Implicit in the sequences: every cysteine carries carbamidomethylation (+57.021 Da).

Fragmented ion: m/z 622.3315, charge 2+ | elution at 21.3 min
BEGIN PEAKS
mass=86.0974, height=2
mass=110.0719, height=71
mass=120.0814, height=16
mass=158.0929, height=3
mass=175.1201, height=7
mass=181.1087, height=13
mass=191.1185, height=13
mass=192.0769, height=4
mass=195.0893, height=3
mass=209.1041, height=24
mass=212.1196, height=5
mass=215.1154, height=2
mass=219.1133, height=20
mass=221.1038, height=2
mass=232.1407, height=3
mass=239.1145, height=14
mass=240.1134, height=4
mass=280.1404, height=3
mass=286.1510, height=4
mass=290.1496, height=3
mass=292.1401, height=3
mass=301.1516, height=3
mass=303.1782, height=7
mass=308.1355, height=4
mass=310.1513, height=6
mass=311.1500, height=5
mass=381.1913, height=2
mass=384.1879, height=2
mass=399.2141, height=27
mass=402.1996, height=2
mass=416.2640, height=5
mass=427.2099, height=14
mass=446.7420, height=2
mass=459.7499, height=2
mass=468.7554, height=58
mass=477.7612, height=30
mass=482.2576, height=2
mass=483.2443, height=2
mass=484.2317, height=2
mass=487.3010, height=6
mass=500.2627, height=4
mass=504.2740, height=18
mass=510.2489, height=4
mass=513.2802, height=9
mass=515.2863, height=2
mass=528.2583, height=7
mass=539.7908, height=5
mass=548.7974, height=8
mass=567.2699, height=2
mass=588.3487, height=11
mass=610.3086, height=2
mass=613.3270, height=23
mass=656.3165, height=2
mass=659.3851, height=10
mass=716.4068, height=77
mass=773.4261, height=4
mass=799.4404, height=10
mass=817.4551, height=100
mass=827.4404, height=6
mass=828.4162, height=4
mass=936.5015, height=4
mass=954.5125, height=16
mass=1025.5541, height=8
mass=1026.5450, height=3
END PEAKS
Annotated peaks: y1 at 175.1201, y2 at 232.1407, y3 at 303.1782, y4 at 416.2640, y5 at 487.3010, y6 at 588.3487, y7 at 659.3851, y8 at 716.4068, y9 at 817.4551, y10 at 954.5125, y10++ at 477.7612, y11 at 1025.5541, y11++ at 513.2802, y12++ at 548.7974, b2 at 219.1133, b3 at 290.1496, b4 at 427.2099, b5 at 528.2583, b7 at 656.3165, y1-NH3 at 158.0929, y2-NH3 at 215.1154, y3-NH3 at 286.1510, y9-H2O at 799.4404, y10-H2O at 936.5015, y10-H2O++ at 468.7554, y11-H2O++ at 504.2740, y12-H2O++ at 539.7908, b5-H2O at 510.2489, b6-H2O at 567.2699, a2 at 191.1185, a4 at 399.2141, a5 at 500.2627, prec-H2O++ at 613.3270, internal-AH-CO at 181.1087, internal-AH at 209.1041, internal-HT-H2O at 221.1038, internal-HT at 239.1145, internal-AAH at 280.1404, internal-AHT-H2O at 292.1401, internal-GATA at 301.1516, internal-AHT at 310.1513, internal-AAHT at 381.1913, immonium L/I at 86.0974, immonium H at 110.0719, immonium F at 120.0814
Sequence: FAAHTGATAIAGR - 0.99
Modifications: none
Calculated monoisotopic mass: 1242.6469 Da
Matched intensity: 92%
Cleavages seen: 12 of 12
Observed mass: 1242.648 Da
Stretches of unproven order: none

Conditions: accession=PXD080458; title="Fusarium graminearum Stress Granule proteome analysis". The sample originates from Fusarium graminearum. The sample: extract: stress granule-enriched fraction. Proteins were digested with trypsin. The experiment used Q Exactive as its mass spectrometer.